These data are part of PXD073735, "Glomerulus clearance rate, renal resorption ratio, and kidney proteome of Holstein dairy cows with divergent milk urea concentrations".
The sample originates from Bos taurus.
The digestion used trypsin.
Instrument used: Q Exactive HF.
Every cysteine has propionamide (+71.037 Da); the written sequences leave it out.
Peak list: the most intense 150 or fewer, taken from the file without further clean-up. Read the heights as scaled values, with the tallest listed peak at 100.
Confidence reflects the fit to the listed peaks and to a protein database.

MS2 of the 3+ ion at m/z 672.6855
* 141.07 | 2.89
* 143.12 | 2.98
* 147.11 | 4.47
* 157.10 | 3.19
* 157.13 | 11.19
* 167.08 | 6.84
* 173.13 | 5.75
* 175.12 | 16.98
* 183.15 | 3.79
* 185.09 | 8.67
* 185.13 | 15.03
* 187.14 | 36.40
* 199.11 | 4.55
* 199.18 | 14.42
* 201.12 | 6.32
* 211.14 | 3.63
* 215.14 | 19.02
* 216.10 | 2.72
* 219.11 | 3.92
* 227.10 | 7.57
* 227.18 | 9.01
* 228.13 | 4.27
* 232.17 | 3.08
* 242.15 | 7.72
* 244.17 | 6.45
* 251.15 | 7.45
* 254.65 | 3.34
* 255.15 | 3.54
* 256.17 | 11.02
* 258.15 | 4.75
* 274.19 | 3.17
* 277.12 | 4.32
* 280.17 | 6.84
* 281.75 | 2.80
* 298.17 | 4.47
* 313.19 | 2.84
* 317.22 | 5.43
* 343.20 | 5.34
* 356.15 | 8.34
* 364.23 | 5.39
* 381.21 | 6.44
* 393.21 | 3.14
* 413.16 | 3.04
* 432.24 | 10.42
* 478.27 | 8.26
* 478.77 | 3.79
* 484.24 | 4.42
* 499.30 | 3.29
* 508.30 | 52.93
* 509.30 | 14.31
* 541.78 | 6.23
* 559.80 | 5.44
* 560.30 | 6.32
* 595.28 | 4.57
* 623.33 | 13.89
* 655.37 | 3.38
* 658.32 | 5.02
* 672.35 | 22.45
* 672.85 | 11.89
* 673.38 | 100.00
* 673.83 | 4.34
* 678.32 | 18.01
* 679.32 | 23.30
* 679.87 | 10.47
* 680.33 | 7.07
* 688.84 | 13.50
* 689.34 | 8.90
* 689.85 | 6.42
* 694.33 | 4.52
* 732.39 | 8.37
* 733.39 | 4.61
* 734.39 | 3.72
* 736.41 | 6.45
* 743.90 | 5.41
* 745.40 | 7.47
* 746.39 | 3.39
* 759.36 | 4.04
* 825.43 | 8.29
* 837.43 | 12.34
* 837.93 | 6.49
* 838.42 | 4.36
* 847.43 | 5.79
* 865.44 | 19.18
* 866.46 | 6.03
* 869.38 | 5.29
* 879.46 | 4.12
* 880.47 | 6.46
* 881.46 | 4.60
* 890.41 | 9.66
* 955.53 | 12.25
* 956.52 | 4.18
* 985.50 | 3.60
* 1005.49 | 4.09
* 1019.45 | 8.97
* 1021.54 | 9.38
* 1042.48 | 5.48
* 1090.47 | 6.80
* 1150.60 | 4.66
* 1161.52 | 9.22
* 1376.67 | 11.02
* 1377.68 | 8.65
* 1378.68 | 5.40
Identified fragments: 175.12 y1; 274.19 y2; 508.30 y4; 254.65 y4++; 623.33 y5; 736.41 y6; 865.44 y7; 1021.54 y9; 1150.60 y10; 1376.67 y12; 688.84 y12++; 745.40 y13++; 837.43 y15++; 215.14 b2; 343.20 b3; 866.46 b8; 847.43 y7-H2O; 187.14 a2; 280.17 int PSL-H2O; 298.17 int PSL; 356.15 int PEE; 509.30 y4 iso1; 689.34 y12++ iso1; 689.85 y12++ iso2; 837.93 y15++ iso1; 1377.68 y12 iso1; 1378.68 y12 iso2
Plausible peptides:
1. TLQPSLPEEGVELDPHVR: 0.99
Theoretical neutral mass: 2015.0324 Da
Precursor error: +1.1 ppm
Share of listed intensity explained: 35%
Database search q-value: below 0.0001
Species: Bos taurus
Measured neutral mass: 2015.035 Da
Residues the ladder does not order: T1-L2, P4-S5, P7-E8, G10-V11, P15-H16